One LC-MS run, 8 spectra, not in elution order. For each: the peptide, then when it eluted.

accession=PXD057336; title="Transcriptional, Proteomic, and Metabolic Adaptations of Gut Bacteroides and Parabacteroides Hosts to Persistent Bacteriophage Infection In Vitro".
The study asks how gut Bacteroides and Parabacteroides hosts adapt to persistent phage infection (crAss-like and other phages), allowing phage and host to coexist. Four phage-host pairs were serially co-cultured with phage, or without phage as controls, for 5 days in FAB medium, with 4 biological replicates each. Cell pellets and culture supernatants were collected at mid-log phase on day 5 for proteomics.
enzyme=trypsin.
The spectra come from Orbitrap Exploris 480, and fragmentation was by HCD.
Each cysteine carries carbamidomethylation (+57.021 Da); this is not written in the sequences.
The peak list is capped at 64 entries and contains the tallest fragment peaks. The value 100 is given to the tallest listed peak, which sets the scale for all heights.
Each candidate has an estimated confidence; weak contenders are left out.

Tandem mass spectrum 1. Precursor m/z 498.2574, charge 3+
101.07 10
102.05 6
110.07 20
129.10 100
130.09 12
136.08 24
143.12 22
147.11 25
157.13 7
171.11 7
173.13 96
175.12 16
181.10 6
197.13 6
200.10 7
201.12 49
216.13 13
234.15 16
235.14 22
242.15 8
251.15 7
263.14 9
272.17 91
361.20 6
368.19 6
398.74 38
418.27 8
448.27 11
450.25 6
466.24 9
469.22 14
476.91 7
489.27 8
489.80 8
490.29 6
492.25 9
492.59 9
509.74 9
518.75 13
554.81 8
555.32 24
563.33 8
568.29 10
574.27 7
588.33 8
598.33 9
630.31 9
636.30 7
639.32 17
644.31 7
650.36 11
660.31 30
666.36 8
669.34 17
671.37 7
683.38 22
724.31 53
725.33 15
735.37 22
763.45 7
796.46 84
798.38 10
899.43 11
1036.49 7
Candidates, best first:
* SKIQHTETVMYR - 0.99
Fragment assignments:
101.07,immonium Q
102.05,immonium E
110.07,immonium H
136.08,immonium Y
175.12,y1
216.13,b2
469.22,y3
492.25,precursor-H2O^3
492.59,precursor-H2O^3 iso1
509.74,y8-H2O^2
518.75,y8^2
568.29,y4
630.31,y10-H2O^2
639.32,y10^2
669.34,y5
798.38,y6
899.43,y7
1036.49,y8
Likely co-fragmented peptide: TVLQHAISK (2+, m/z 498.80): y1 147.11, b2 201.12, y2 234.15, y4 418.27, y5 555.32, b6 650.36, y6 683.38, b7 763.45, y7 796.46
RT (min): 38.6

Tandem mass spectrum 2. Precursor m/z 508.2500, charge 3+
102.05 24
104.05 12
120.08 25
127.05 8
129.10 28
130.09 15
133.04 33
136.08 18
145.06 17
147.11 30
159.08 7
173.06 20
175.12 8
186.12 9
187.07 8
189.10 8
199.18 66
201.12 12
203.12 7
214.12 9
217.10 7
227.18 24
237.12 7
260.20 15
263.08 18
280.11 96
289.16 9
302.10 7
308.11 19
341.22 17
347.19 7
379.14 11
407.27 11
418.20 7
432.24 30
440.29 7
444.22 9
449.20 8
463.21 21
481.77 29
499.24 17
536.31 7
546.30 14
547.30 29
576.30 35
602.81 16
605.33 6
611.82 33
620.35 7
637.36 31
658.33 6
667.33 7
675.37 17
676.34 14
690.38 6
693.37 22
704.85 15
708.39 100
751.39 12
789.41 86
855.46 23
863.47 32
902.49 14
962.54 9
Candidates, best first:
* NGEEMVGLFKENR - 0.99
Fragment assignments:
102.05,immonium E
104.05,immonium M
120.08,immonium F
175.12,y1
289.16,y2
347.19,y5^2
418.20,y3
432.24,y7^2
481.77,y8^2
546.30,y4
547.30,y9^2
602.81,y10-H2O^2
611.82,y10^2
667.33,y11-H2O^2
693.37,y5
704.85,y12^2
863.47,y7
962.54,y8
Likely co-fragmented peptide: CFATEFLK (2+, m/z 508.25): y1 147.11, y2 260.20, b2 308.11, b3 379.14, y3 407.27, y4 536.31, y5 637.36, y6 708.39, y7 855.46
RT (min): 70.2

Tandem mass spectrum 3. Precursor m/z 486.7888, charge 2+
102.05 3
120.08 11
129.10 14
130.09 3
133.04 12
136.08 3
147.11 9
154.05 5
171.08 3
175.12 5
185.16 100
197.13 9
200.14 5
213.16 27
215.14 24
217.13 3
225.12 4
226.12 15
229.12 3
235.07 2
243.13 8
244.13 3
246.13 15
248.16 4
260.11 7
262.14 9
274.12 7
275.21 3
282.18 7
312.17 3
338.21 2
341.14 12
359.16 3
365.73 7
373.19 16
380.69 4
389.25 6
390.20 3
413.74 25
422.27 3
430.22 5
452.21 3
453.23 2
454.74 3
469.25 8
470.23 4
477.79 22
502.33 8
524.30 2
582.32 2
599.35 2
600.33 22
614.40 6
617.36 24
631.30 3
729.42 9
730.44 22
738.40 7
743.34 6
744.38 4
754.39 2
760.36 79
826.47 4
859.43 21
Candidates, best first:
* ELIDLNKK - 0.99
Fragment assignments:
102.05,a1
129.10,y1-H2O
130.09,y1-NH3
147.11,y1
215.14,a2
225.12,b2-H2O
243.13,b2
275.21,y2
338.21,b3-H2O
365.73,y6^2
389.25,y3
413.74,b7^2
422.27,y7^2
453.23,b4-H2O
477.79,precursor-H2O^2
502.33,y4
599.35,y5-H2O
600.33,y5-NH3
617.36,y5
730.44,y6
826.47,b7
Likely co-fragmented peptide: IVCIPQDK (2+, m/z 486.76): b2 213.16, y2 262.14, b3 373.19, y3 390.20, y6 760.36, y7 859.43
RT (min): 45.6

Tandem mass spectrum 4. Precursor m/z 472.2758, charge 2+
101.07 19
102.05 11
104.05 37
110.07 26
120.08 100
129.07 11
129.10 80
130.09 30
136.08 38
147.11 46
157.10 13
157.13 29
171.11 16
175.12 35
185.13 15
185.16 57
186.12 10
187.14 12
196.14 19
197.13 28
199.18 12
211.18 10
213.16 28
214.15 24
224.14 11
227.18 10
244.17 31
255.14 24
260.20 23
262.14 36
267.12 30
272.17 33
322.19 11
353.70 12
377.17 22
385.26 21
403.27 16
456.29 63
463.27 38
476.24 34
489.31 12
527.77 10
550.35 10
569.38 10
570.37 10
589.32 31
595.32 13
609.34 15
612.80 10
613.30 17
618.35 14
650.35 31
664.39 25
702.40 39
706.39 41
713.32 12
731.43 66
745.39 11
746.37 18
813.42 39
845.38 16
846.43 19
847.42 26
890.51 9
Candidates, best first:
* QILLVDDK - 0.99
Fragment assignments:
101.07,a1
129.10,y1-H2O
130.09,y1-NH3
147.11,y1
214.15,a2
224.14,b2-H2O
262.14,y2
377.17,y3
463.27,precursor-H2O^2
476.24,y4
589.32,y5
702.40,y6
Likely co-fragmented peptide: TTALHAIPSYAIR (3+, m/z 471.93): y1 175.12, b6 595.32, y5 609.34, y6 706.39, y8 890.51
RT (min): 58.0

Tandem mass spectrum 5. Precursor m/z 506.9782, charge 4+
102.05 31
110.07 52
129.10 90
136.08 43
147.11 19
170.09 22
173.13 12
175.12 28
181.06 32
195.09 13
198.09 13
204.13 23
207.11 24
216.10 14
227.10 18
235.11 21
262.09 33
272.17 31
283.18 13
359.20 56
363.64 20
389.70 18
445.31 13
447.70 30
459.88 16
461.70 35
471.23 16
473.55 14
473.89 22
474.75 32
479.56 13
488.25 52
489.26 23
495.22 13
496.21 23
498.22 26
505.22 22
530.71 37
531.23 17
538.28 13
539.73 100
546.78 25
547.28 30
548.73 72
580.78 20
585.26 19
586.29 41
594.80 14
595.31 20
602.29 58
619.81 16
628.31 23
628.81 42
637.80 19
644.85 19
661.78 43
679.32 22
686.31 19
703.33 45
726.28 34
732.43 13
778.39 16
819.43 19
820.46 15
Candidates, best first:
* HGYACHPVSSPETNESPR - 0.99
Fragment assignments:
102.05,immonium E
110.07,immonium H
136.08,immonium Y
175.12,y1
195.09,b2
198.09,internal-TN-H2O
207.11,internal-YA-CO
216.10,internal-TN
227.10,internal-PE
235.11,internal-YA
272.17,y2
359.20,y3
363.64,b6^2
461.70,b8^2
479.56,y13^3
488.25,y4
496.21,b9-H2O^2
505.22,b9^2
539.73,b10-H2O^2
548.73,b10^2
585.26,y5-NH3
602.29,y5
661.78,b12^2
686.31,y6-NH3
703.33,y6
726.28,b6
RT (min): 36.8

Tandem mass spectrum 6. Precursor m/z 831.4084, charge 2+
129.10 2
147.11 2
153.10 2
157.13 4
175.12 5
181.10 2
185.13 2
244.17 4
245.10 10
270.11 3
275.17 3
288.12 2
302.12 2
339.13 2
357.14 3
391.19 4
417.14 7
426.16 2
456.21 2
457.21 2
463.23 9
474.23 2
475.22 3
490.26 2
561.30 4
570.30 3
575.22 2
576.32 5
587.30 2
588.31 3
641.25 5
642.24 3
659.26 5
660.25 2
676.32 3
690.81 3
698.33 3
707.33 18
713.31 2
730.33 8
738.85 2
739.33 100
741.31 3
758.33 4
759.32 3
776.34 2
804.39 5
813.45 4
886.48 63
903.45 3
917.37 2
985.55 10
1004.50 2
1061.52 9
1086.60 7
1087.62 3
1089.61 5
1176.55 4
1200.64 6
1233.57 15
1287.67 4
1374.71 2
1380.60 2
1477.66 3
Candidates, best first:
* EGTSSNTVPNVIGMGAK - 0.99
Fragment assignments:
129.10,y1-H2O
147.11,y1
270.11,b3-H2O
275.17,y3
288.12,b3
357.14,b4-H2O
463.23,y5
576.32,y6
659.26,b7-H2O
660.25,b7-NH3
758.33,b8-H2O
759.32,b8-NH3
776.34,b8
886.48,y9
985.55,y10
1086.60,y11
1200.64,y12
1287.67,y13
1374.71,y14
RT (min): 64.0

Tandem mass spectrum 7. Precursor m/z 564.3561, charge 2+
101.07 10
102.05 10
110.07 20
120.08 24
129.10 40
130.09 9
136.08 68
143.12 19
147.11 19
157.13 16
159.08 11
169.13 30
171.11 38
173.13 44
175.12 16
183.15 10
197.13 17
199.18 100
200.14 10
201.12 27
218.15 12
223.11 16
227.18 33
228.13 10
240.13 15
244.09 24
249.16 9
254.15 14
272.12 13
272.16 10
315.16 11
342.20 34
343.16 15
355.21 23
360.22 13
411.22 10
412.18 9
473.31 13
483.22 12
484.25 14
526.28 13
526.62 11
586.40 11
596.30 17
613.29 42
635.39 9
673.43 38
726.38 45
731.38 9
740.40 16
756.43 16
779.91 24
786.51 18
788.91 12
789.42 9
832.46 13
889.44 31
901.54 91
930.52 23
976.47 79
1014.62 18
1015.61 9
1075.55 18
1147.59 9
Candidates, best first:
* LLDLSILNVK - 0.99
Fragment assignments:
129.10,y1-H2O
130.09,y1-NH3
147.11,y1
199.18,a2
227.18,b2
342.20,b3
360.22,y3
473.31,y4
586.40,y5
673.43,y6
786.51,y7
901.54,y8
1014.62,y9
Likely co-fragmented peptide: IGTVGDAVSYIEEHAK (3+, m/z 563.62): b2 171.11, y2 218.15, b3 272.16, y3 355.21, y4 484.25, y5 613.29, y6 726.38, y7 889.44, y8 976.47, y9 1075.55
RT (min): 98.7

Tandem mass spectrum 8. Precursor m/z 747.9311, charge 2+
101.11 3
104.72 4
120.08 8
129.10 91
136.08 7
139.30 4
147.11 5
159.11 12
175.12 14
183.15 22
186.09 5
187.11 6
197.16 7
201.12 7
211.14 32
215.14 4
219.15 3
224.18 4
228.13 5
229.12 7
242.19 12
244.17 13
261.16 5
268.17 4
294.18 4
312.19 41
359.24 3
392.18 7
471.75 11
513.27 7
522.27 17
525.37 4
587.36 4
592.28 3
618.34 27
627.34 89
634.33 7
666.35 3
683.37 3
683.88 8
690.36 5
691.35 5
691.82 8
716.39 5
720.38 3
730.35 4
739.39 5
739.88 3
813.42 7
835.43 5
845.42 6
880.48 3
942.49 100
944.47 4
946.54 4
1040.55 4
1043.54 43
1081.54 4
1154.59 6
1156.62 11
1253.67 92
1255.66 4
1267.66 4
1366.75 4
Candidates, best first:
* KIPLTPEEVEALR - 0.99
Fragment assignments:
101.11,a1
175.12,y1
183.15,internal-IP-CO
201.12,internal-EV-CO
211.14,internal-IP
215.14,internal-LT
224.18,b2-H2O
229.12,internal-EV
242.19,b2
294.18,internal-PLT-H2O
312.19,internal-PLT
359.24,y3
471.75,y8^2
513.27,y9-H2O^2
522.27,y9^2
587.36,y5
618.34,y11-H2O^2
627.34,y11^2
683.88,y12^2
716.39,y6
942.49,y8
1043.54,y9
1156.62,y10
1253.67,y11
1366.75,y12
RT (min): 69.7